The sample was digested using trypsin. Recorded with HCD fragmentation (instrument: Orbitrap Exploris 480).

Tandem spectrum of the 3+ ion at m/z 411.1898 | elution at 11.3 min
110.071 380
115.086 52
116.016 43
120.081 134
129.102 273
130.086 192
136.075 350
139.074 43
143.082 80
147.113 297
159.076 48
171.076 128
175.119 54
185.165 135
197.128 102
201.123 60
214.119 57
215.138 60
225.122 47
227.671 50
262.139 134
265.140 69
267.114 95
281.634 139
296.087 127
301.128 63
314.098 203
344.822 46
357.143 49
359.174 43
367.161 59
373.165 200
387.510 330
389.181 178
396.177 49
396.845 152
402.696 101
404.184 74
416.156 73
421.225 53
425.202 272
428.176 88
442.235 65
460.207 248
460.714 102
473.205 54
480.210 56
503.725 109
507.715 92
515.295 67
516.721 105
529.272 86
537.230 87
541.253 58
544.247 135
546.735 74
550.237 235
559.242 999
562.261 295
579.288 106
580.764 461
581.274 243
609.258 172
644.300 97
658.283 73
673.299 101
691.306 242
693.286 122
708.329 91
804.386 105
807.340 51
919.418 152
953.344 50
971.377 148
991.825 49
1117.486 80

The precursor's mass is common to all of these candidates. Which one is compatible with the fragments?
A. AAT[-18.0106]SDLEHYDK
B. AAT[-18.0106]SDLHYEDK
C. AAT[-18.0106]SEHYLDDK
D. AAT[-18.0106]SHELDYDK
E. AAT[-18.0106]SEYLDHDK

Choice A, AAT[-18.0106]SDLEHYDK.

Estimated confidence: strong
Runners-up: AATS[-18.0106]DLEHYDK, very weak
Marked peaks under the best match: {"110.071": "imm(H)", "115.086": "a2", "129.102": "y1-H2O", "130.086": "y1-NH3", "136.075": "imm(Y)", "143.082": "b2", "147.113": "y1", "262.139": "y2", "281.634": "y4++", "357.143": "int(AT[-18.0106]SD)", "387.510": "y10+++", "402.696": "y6++", "404.184": "b8++", "416.156": "int(HYD)", "425.202": "y3", "428.176": "b5", "460.207": "y7++", "503.725": "y8++", "544.247": "y4-H2O", "562.261": "y4", "580.764": "y10++", "673.299": "y5-H2O", "691.306": "y5", "804.386": "y6", "919.418": "y7"}